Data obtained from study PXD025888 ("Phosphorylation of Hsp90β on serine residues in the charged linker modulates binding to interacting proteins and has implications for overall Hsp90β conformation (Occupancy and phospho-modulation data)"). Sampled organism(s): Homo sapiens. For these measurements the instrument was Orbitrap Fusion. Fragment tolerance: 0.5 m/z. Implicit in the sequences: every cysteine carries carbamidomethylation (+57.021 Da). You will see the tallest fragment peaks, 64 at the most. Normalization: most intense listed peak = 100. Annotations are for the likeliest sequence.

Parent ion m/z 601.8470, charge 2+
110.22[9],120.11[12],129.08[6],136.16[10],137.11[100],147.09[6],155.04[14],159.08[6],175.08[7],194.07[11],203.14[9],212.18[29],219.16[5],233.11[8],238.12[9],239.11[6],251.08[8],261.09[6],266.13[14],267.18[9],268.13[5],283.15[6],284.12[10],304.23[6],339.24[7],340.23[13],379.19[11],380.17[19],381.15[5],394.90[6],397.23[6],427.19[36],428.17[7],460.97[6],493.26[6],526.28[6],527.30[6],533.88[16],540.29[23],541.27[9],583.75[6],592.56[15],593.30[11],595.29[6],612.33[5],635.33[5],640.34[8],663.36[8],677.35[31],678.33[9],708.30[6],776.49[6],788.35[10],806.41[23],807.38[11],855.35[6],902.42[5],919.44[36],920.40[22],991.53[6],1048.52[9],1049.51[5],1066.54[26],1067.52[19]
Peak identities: 155.04 is y1, 212.18 is y2, 283.15 is y3, 340.23 is y4, 427.19 is y5, 540.29 is y6, 677.35 is y7, 339.24 is y7^2, 806.41 is y8, 919.44 is y9, 1066.54 is y10, 533.88 is y10^2, 284.12 is b2, 397.23 is b3, 526.28 is b4, 663.36 is b5, 776.49 is b6, 991.53 is b9, 1048.52 is b10, 137.11 is y1-18, 194.07 is y2-18, 788.35 is y8-18, 379.19 is b3-18, 380.17 is b3-17, 635.33 is a5, 266.13 is b2-18 or y3-17, 120.11 is imm(F), 381.15 is b3-17 iso1, 428.17 is y5 iso1, 541.27 is y6 iso1, 678.33 is y7 iso1, 807.38 is y8 iso1, 1067.52 is y10 iso1
Best hit: K(+8)FLEHLSGAGK(+8)
Estimated confidence: high
Formula: C42[13C]12H87N11[15N]4O15; Calculated mass: 1201.6790 Da; Mass error: +0.4 ppm; Backbone bonds with an ion: 10 of 10; Source protein: ATP-dependent 6-phosphofructokinase, platelet type (PFKP, Q01813); Protein positions: 15-25; Organism: Homo sapiens; Observed mass: 1201.679 Da